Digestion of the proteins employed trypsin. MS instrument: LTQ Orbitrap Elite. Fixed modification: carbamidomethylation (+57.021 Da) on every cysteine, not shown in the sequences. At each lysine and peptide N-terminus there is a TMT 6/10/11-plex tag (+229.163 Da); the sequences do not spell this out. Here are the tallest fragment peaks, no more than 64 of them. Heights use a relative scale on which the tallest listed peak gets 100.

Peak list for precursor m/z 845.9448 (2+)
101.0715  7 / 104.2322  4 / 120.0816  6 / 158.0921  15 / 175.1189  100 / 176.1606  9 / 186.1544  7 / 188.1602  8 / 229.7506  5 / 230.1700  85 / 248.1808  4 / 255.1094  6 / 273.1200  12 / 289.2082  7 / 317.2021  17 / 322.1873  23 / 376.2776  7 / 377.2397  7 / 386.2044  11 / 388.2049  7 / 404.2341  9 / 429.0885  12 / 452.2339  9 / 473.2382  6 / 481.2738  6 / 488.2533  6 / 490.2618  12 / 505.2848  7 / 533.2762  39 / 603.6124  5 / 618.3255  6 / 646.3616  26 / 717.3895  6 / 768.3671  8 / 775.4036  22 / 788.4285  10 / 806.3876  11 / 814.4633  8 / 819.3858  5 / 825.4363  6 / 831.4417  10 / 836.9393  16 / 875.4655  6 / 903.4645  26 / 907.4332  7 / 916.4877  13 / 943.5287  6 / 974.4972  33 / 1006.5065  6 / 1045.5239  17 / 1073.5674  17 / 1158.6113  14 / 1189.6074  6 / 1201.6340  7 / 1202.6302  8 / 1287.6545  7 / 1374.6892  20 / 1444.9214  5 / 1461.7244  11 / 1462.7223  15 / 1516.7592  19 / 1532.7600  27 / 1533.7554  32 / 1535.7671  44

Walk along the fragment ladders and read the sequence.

The precursor ion at m/z 845.9448 carries charge 2+, so its neutral mass is 1689.875 Da.

y ions: C-terminus first, starting mass water plus a proton (19.018):
y1 175.1189: +156.1011 = R
y? 490.2618: +315.1429 = residues left unassigned
y? 618.3255: +128.0637 = Q
y? 717.3895: +99.0640 = V
y? 788.4285: +71.0390 = A
y? 916.4877: +128.0592 = Q
y? 1045.5239: +129.0362 = E
y? 1158.6113: +113.0874 = L/I
y? 1287.6545: +129.0432 = E
y? 1374.6892: +87.0347 = S
MH+ minus the last y ion: 316.19 = S with the terminal +229.16

b-ion series, N-terminus onward, starting at 1.007 (a proton):
b1 317.2021: +316.1948 = S with the terminal +229.16
b2 404.2341: +87.0320 = S
b3 533.2762: +129.0421 = E
b4 646.3616: +113.0854 = L/I
b5 775.4036: +129.0420 = E
b6 903.4645: +128.0609 = Q
b7 974.4972: +71.0327 = A
b8 1073.5674: +99.0702 = V
b9 1201.6340: +128.0666 = Q
b? 1516.7592: +315.1252 = possibly E + W
MH+ - H2O - last b ion: 156.11 = R

Together the steps give SSELEQAVQ<315.1252>R, with each open stretch written as its mass. Any L could be I.

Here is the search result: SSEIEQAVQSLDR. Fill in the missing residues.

315.1252 Da is SLD, whose residues add up to 315.143.
Its calculated mass is 1689.874 Da, and the precursor gives 1689.875.

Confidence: 99%
Explained peaks: 175.12 (y1), 490.26 (y4), 618.33 (y5), 717.39 (y6), 788.43 (y7), 916.49 (y8), 1045.52 (y9), 1158.61 (y10), 1287.65 (y11), 1374.69 (y12), 317.20 (b1), 404.23 (b2), 533.28 (b3), 646.36 (b4), 775.40 (b5), 903.46 (b6), 974.50 (b7), 1073.57 (b8), 1201.63 (b9), 1516.76 (b12), 158.09 (y1-NH3), 273.12 (y2-NH3), 386.20 (y3-NH3), 473.24 (y4-NH3), 289.21 (a1), 505.28 (a3), 875.47 (a6), 836.94 (p-H2O²⁺), 101.07 (Imm-Q), 230.17 (tag ion), 1202.63 (b9+i)